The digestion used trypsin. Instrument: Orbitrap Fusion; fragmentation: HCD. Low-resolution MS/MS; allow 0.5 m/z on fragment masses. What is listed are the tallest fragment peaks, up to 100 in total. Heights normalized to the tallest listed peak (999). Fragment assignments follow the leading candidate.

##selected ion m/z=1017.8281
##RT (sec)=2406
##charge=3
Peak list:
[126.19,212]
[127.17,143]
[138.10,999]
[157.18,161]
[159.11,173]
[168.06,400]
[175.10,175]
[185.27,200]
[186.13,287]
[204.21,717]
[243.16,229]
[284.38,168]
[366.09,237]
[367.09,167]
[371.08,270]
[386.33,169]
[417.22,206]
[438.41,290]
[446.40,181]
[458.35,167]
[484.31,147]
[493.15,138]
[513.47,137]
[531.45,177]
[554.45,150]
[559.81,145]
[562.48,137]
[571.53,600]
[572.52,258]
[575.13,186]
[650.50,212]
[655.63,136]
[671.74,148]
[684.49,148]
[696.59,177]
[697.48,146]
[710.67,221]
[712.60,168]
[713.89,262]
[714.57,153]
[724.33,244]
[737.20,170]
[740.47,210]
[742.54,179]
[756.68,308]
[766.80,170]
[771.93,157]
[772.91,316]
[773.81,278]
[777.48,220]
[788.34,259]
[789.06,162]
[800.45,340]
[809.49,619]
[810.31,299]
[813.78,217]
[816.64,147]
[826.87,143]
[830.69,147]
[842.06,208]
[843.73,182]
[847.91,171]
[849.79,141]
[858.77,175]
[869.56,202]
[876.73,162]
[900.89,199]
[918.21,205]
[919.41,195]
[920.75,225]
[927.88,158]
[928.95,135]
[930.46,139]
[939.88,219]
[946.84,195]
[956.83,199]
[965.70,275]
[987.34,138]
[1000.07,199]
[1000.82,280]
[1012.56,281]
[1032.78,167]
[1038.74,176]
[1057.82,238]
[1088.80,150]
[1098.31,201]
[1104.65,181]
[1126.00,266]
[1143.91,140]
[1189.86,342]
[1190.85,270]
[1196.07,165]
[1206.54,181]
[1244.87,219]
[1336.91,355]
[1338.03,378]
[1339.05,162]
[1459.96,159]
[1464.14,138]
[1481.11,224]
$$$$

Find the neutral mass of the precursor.
In daltons, 3050.462, from (m/z − 1.00728) × 3.

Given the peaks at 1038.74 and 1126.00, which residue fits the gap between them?
Measured gap 87.26 versus residue mass 87.03: a match to serine (S).

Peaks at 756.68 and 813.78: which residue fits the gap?
The peaks are 57.10 apart, matching glycine (G) with residue mass 57.02.

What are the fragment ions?
1336.91 = y11 | 1189.86 = y10 | 756.68 = y5 | 1190.85 = y10 iso1 | 1126.00 = b10 | 939.88 = b8 | 813.78 = y6 | 1038.74 = b9 | 858.77 = b15 2+ | 1088.80 = y9

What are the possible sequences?
RPQVSLEEVSPQEHVFTSTSGHWEER
Est. probability: 95%
Next best: nothing close